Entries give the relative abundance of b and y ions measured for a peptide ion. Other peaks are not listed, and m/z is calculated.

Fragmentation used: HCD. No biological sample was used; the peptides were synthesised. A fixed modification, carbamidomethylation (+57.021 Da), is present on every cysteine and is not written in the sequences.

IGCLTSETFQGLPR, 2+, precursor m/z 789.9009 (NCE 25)
171.113,3 b2
175.119,3 y1
272.172,80 y2
331.143,75 b3
385.256,8 y3
442.277,39 y4
444.228,18 b4
545.275,13 b5
570.336,20 y5
624.833,1 y11++
632.307,3 b6
704.848,14 y12++
717.404,25 y6
733.359,10 y13++
761.350,6 b7
818.452,43 y7
862.398,3 b8
947.495,29 y8
1009.466,2 b9
1034.526,82 y9
1135.574,100 y10
1137.525,8 b10
1194.546,6 b11
1248.658,31 y11
1307.630,13 b12
1408.689,2 y12
1465.710,5 y13

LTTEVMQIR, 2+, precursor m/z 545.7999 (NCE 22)
175.119,10 y1
215.139,52 b2
288.203,9 y2
388.210,2 y6++
416.262,16 y3
438.734,47 y7++
445.229,14 b4
489.258,12 y8++
544.298,10 b5
547.302,57 y4
646.370,51 y5
675.338,3 b6
775.413,29 y6
803.397,3 b7
876.461,100 y7
916.481,2 b8
977.508,16 y8

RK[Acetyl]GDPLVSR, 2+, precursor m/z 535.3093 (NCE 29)
175.119,8 y1
262.151,1 y2
298.661,1 b5++
499.262,99 b4
571.356,100 y5
709.399,6 b6
743.405,1 y7
808.468,5 b7
895.500,4 b8
913.510,6 y8

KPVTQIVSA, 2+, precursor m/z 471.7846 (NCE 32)
177.087,77 y2
226.155,3 b2
276.155,4 y3
277.668,5 b5++
325.223,8 b3
334.211,3 b6++
427.261,5 b8++
554.330,56 b5
667.414,100 b6
766.482,47 b7
853.514,4 b8